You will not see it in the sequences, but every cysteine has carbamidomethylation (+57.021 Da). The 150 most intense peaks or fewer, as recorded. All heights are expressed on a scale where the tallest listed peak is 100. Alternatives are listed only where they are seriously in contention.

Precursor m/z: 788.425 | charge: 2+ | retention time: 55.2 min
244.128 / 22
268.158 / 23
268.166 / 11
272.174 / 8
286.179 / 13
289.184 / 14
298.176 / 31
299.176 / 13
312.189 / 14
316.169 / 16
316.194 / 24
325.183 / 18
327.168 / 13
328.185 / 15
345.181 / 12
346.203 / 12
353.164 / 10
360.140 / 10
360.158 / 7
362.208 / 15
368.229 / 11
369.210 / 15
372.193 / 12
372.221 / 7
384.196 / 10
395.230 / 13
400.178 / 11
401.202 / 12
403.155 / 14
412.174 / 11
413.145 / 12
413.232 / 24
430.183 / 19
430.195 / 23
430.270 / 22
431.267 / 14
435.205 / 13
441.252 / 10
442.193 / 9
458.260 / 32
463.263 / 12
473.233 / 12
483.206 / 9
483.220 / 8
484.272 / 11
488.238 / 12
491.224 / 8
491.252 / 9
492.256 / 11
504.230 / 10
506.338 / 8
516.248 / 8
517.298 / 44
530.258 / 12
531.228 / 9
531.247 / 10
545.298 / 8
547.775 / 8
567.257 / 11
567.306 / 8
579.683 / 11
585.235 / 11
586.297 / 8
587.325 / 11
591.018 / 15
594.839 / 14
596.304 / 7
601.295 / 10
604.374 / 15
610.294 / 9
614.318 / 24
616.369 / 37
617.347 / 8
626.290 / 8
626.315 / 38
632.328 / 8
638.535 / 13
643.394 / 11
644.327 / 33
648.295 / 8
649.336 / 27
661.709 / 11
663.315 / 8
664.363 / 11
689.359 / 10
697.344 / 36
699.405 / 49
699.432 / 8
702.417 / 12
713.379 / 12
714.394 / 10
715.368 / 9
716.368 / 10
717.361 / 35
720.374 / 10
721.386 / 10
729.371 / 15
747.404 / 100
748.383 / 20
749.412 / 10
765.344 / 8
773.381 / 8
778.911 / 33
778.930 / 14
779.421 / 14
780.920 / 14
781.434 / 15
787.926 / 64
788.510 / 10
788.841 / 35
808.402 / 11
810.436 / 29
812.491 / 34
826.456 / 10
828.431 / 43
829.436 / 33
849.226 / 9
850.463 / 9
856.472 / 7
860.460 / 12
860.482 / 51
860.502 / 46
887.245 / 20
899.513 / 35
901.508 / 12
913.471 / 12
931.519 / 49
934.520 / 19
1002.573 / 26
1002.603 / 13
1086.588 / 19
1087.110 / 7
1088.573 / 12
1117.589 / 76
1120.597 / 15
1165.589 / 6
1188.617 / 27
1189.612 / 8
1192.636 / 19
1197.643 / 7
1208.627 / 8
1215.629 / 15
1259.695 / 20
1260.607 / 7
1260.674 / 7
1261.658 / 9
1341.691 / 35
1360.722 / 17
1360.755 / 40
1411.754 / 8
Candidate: FTIEWSLPLVENK (confidence 85%); or something unlisted (confidence 15%)
Mods: none; Chemical formula: C75H114N16O21; Share of listed intensity explained: 8%; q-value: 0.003; Observed mass: 1574.835 Da
Annotation: y6 699.405; y8 899.513; y7 812.491; y2-NH3 244.128; b3 362.208; y3-H2O 372.193; b4-H2O 473.233; y11^2 664.363; y8-H2O^2 441.252; b4 491.252; b12-H2O 1411.754

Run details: Taxon: Caulobacter vibrioides NA1000. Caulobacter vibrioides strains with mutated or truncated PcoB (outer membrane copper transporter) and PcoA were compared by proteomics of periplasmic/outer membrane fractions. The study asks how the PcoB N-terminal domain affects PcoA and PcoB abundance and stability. Recorded for this sample: strain: NA1000; medium: PYE. The digest was prepared with trypsin. For these measurements the instrument was timsTOF Pro.